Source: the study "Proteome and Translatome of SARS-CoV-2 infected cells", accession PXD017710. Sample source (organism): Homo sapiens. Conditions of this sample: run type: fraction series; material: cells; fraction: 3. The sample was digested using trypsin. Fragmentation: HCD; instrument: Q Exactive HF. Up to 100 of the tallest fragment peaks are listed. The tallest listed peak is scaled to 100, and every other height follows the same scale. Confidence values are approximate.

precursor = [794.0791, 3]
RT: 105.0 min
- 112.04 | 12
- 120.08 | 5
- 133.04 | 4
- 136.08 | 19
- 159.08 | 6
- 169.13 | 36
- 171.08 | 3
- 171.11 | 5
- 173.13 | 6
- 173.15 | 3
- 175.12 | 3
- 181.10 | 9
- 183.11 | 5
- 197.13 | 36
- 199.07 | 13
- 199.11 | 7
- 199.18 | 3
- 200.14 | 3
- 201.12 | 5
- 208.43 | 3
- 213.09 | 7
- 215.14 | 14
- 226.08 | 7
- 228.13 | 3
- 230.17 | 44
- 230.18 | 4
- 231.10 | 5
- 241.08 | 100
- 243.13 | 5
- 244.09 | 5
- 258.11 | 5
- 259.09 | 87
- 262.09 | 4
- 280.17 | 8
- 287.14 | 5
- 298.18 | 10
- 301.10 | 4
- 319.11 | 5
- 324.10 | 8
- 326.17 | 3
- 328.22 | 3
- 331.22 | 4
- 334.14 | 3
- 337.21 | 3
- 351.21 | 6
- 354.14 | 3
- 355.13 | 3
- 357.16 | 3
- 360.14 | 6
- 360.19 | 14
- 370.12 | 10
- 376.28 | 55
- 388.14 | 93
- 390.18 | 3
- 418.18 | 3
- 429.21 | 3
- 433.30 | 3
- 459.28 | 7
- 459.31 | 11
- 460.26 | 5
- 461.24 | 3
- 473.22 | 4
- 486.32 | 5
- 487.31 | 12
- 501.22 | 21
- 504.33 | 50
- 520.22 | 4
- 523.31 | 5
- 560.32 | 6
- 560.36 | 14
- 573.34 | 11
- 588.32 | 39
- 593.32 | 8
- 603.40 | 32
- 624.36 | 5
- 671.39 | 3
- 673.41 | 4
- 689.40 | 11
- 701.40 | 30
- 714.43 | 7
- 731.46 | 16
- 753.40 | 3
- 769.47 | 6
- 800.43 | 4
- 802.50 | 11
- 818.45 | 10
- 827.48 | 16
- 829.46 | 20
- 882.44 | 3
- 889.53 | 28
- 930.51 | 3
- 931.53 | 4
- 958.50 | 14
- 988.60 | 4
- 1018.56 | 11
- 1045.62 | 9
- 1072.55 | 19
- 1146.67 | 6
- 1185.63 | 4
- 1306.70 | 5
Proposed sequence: [+42.0106]-SEEIITPVYC[+57.0215]TGVSAQVQK[+229.1629] (prob. 99%)
Formula: C101[13C]4H171N24[15N]O35S | Calculated mass: 2379.2195 Da | Precursor mass error: -1.7 ppm | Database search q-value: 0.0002 | Source protein: Calpain-1 catalytic subunit (CAPN1, P07384) | Protein's organism: Homo sapiens
Fragment ions:
- Imm-C(cam), 133.04
- Imm-Y, 136.08
- int(TG), 159.08
- int(PV-CO), 169.13
- int(TP-CO), 171.11
- int(TP-H2O), 181.10
- int(PV), 197.13
- int(TP), 199.11
- int(QV-CO), 200.14
- int(IT), 215.14
- int(QV), 228.13
- whole tag, 230.17
- a2, 231.10
- b2-H2O, 241.08
- int(EI), 243.13
- b2, 259.09
- int(C[+57.0215]T), 262.09
- int(TPV-H2O), 280.17
- int(SAQ), 287.14
- int(TPV), 298.18
- int(C[+57.0215]TG-H2O), 301.10
- int(C[+57.0215]TG), 319.11
- int(YC[+57.0215]), 324.10
- int(IIT), 328.22
- a3, 360.14
- int(PVY), 360.19
- b3-H2O, 370.12
- y1, 376.28
- b3, 388.14
- int(C[+57.0215]TGV), 418.18
- int(TPVY), 461.24
- a4, 473.22
- y2-H2O, 486.32
- y2-NH3, 487.31
- b4, 501.22
- y2, 504.33
- int(PVYC[+57.0215]), 520.22
- y8^2, 523.31
- y3, 603.40
- y4-NH3, 714.43
- y4, 731.46
- y5, 802.50
- y6, 889.53
- y7, 988.60
- y8, 1045.62
- y9, 1146.67
- y10, 1306.70